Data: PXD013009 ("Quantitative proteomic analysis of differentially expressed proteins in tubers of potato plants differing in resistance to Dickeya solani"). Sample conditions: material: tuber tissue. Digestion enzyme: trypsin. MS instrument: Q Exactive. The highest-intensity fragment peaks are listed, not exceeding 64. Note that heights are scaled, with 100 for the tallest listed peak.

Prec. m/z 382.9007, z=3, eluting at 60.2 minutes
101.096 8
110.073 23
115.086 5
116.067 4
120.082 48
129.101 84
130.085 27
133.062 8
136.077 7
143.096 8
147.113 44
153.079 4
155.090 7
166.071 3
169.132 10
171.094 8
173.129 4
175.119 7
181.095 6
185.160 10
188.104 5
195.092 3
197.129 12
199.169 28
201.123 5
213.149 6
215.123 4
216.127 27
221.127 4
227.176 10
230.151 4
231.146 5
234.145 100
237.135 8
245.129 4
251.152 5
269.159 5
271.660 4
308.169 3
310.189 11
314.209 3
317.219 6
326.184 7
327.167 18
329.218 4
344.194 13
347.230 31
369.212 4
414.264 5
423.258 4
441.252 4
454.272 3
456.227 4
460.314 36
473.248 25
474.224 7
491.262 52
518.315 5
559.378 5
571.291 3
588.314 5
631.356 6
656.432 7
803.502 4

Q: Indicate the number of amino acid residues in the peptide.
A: 10 amino acid residues.

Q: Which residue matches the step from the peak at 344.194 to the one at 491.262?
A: gap=147.068; residue=phenylalanine (F); residue mass=147.068

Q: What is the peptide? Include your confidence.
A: NTKFPVLISK
ID confidence: 99%

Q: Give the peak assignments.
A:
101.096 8 unassigned
110.073 23 unassigned
115.086 5 unassigned
116.067 4 unassigned
120.082 48 immonium F
129.101 84 y1-H2O
130.085 27 y1-NH3
133.062 8 unassigned
136.077 7 unassigned
143.096 8 unassigned
147.113 44 y1
153.079 4 unassigned
155.090 7 unassigned
166.071 3 unassigned
169.132 10 internal PV-CO
171.094 8 unassigned
173.129 4 internal IS-CO
175.119 7 unassigned
181.095 6 unassigned
185.160 10 unassigned
188.104 5 a2
195.092 3 unassigned
197.129 12 internal PV
199.169 28 unassigned
201.123 5 internal IS
213.149 6 unassigned
215.123 4 unassigned
216.127 27 unassigned
221.127 4 unassigned
227.176 10 internal LI
230.151 4 internal TK
231.146 5 unassigned
234.145 100 y2
237.135 8 unassigned
245.129 4 internal FP
251.152 5 unassigned
269.159 5 unassigned
271.660 4 unassigned
308.169 3 unassigned
310.189 11 unassigned
314.209 3 internal LIS
317.219 6 unassigned
326.184 7 b3-H2O
327.167 18 b3-NH3
329.218 4 y3-H2O
344.194 13 b3
347.230 31 y3
369.212 4 unassigned
414.264 5 unassigned
423.258 4 unassigned
441.252 4 unassigned
454.272 3 unassigned
456.227 4 unassigned
460.314 36 y4
473.248 25 b4-H2O
474.224 7 unassigned
491.262 52 b4
518.315 5 unassigned
559.378 5 y5
571.291 3 b5-NH3
588.314 5 b5
631.356 6 unassigned
656.432 7 y6
803.502 4 y7